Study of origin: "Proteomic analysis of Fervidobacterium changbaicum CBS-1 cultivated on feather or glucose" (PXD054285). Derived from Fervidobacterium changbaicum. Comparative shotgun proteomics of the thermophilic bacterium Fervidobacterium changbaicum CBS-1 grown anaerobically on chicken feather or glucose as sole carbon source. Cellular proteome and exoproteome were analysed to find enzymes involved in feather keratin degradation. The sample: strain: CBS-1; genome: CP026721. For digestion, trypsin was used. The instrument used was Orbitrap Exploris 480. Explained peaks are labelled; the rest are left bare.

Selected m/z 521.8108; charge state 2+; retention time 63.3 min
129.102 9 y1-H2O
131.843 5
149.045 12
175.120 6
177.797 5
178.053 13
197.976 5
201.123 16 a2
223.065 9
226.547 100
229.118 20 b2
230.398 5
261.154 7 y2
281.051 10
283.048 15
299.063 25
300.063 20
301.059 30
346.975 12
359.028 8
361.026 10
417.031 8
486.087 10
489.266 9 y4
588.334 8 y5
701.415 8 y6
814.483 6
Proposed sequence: VELIVLDNK (confidence 99%)
Chemical formula: C47H83N11O15; Theoretical neutral mass: 1041.6070 Da; Mass error: +0.0 ppm; Share of listed intensity explained: 20%; Bond coverage: 5 of 8; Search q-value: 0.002; Taxon: Fervidobacterium changbaicum